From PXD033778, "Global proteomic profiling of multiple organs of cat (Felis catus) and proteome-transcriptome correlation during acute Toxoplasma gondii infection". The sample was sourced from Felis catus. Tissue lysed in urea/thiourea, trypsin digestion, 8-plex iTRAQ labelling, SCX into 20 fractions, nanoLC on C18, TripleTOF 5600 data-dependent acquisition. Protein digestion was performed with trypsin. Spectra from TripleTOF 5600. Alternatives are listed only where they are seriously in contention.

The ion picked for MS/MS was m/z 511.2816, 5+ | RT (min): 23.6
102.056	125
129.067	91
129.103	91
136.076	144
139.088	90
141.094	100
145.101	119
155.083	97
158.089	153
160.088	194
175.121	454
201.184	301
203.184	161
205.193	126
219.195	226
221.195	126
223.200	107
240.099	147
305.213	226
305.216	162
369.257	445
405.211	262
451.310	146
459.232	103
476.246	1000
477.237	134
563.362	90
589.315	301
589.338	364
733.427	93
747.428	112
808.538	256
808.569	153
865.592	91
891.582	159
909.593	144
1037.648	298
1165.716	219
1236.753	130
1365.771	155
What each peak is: 175.12 = y1, 405.21 = y3, 476.25 = y4, 589.34 = y5, 369.26 = b1++, 808.54 = b2, 909.59 = b3, 1037.65 = b4, 1165.72 = b5, 1236.75 = b6, 1365.77 = b7, 747.43 = b8++, 891.58 = b3-H2O, 102.06 = immonium E, 305.21 = tag ion
Candidate: [iTRAQ8plex]-K[iTRAQ8plex]ATQQAEQLNNELATER
Assignment confidence: 99%
Calculated monoisotopic mass: 2551.3816 Da
Error: -3.9 ppm
Explained intensity: 55%
Bond coverage: 12 of 16
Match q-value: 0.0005
Source protein: Myosin heavy chain 11 (MYH11, A0ABI7XLU1)
Order taken from the database: L9-E12, T15-E16